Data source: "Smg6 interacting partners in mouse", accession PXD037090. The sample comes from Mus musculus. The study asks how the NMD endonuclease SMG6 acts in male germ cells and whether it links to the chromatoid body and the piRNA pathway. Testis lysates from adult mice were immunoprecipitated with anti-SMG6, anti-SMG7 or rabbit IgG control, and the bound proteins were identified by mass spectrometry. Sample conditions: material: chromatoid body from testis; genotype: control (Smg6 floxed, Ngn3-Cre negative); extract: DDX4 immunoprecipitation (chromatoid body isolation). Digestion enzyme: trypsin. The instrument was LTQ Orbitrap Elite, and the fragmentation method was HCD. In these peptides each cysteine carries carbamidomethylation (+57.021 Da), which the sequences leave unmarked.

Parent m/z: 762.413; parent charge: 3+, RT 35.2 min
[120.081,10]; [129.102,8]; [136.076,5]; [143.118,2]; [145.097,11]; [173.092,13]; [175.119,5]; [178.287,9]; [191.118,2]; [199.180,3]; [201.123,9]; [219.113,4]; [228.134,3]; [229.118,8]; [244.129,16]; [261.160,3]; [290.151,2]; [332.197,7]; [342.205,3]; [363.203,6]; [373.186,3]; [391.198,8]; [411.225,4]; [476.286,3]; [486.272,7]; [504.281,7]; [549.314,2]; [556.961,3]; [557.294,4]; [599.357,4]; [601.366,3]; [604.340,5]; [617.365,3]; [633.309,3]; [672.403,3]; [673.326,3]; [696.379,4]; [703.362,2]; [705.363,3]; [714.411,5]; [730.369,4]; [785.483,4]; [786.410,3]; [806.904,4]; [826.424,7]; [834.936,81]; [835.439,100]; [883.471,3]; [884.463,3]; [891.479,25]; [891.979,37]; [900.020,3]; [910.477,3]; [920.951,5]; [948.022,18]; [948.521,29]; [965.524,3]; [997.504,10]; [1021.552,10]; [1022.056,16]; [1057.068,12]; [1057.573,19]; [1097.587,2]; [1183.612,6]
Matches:
1) TAAFLLPILAHMMRDGITASR: 90%
Chemical formula: C101H169N29O27S2 | Intensity explained: 79% | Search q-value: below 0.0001 | Source protein: ATP-dependent RNA helicase DDX4 (Ddx4, Q61496) | Position in protein: 312-332 | Organism: Mus musculus | Measured neutral mass: 2284.217 Da
Assigned peaks: {"y15^2 iso1": 835.439, "y15^2": 834.936, "y16^2 iso1": 891.979, "y17^2 iso1": 948.521, "y16^2": 891.479, "y19^2 iso1": 1057.573, "y17^2": 948.022, "b3": 244.129, "y18^2 iso1": 1022.056, "b2": 173.092, "y19^2": 1057.068, "a2": 145.097, "y18^2": 1021.552, "imm. F": 120.081, "b4": 391.198, "b5-H2O": 486.272, "b5": 504.281, "internal AFL": 332.197, "y15-NH3^2": 826.424, "a4": 363.203, "b7": 714.411, "y6": 604.340, "y1": 175.119, "b6-H2O": 599.357, "internal AF": 219.113, "y14^2": 786.410, "b4-H2O": 373.186, "b6": 617.365, "y12^2": 673.326, "a5": 476.286, "internal FL": 261.160, "internal AF-CO": 191.118, "internal AAF": 290.151}